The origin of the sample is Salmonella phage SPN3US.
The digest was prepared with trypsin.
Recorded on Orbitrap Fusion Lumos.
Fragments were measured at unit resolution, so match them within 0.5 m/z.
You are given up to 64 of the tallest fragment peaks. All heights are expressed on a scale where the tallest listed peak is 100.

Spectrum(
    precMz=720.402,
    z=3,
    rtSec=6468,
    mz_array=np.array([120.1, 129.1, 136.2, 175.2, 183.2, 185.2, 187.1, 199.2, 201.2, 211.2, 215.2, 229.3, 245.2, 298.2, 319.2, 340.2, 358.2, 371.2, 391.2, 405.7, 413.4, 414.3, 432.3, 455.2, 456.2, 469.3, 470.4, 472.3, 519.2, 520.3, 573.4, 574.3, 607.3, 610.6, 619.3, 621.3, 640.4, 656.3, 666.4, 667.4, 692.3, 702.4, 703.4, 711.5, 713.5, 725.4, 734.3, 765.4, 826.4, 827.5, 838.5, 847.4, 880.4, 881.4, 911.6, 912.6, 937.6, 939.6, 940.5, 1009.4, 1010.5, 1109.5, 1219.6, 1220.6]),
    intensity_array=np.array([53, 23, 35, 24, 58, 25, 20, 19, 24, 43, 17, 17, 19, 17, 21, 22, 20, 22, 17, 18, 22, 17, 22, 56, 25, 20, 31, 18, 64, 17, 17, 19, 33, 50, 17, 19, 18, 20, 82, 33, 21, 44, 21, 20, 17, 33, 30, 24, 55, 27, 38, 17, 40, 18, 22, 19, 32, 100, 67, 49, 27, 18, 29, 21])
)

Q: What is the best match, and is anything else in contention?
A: {"LRDLGGLIVIDFIDM[Oxidation]TPVR": "99%"}

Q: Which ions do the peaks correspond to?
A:
Imm-F	120.1
y1	175.2
y3	371.2
b9(2+)	469.3
y4	472.3
b11-H2O(2+)	574.3
y5	619.3
b13(2+)	713.5
b7	725.4
y6	734.3
y13-H2O(2+)	765.4
b8	838.5
y7	847.4
b9	937.6
y9	1109.5

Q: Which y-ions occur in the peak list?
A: y1, y3, y4, y5, y6, y7 and y9.

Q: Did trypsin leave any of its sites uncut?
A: The peptide has 1, after R2.

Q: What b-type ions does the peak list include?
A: b7, b8, b9 and b13.